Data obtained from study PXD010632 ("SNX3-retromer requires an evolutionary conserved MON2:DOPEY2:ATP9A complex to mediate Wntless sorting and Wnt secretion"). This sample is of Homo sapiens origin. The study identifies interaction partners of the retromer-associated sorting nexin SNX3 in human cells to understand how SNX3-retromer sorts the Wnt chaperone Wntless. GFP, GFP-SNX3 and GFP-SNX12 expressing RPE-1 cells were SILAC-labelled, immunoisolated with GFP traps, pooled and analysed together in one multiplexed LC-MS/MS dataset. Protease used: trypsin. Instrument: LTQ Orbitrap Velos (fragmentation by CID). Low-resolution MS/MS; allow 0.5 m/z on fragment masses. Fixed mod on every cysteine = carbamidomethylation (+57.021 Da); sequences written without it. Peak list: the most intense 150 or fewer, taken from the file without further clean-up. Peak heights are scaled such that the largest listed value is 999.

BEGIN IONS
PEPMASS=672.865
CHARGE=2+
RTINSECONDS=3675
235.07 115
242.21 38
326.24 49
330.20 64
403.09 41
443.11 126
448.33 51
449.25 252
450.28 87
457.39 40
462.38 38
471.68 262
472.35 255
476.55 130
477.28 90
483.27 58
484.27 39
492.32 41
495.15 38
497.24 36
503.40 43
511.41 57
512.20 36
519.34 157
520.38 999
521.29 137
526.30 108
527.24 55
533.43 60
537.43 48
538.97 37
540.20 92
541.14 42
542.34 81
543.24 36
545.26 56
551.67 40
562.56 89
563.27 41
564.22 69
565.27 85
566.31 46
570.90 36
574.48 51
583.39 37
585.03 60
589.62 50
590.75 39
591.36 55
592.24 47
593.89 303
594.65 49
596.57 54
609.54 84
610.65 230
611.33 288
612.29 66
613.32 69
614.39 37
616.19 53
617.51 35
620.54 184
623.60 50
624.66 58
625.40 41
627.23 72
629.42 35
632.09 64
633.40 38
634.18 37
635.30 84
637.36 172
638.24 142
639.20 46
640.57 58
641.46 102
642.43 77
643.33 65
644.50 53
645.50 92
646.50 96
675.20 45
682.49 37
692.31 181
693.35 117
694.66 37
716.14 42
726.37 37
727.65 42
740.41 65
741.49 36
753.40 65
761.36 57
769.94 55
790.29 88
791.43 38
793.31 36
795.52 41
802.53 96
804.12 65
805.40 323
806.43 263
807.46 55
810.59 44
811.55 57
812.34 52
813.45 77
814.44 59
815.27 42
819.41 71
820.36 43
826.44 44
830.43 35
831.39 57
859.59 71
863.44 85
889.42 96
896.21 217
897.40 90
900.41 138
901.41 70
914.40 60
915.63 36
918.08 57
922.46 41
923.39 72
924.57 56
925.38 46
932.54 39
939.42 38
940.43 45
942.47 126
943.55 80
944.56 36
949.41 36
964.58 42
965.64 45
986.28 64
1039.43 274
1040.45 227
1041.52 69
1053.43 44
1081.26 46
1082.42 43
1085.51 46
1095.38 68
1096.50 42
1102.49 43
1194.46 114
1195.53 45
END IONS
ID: SAFPHLQDAQVK(+4) (confident)
Modified residues: a SILAC label on K12; Monoisotopic mass: 1343.7136 Da; Cleavages seen: 9 of 11; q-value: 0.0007; Source protein: Exportin-1 (XPO1, O14980); Position in protein: 984-995; Residues the ladder does not order: S1-A2, A9-Q10
Marked peaks: 403.09 -> b4, 449.25 -> y4, 450.28 -> y4 13C, 471.68 -> y8(2+), 520.38 -> y9(2+), 540.20 -> b5, 541.14 -> b5 13C, 564.22 -> y5, 593.89 -> y10(2+), 635.30 -> b6-18, 692.31 -> y6, 805.40 -> y7, 896.21 -> b8, 897.40 -> b8 13C, 942.47 -> y8, 943.55 -> y8 13C, 949.41 -> b9-18, 1039.43 -> y9, 1040.45 -> y9 13C, 1095.38 -> b10, 1096.50 -> b10 13C, 1194.46 -> b11, 1195.53 -> b11 13C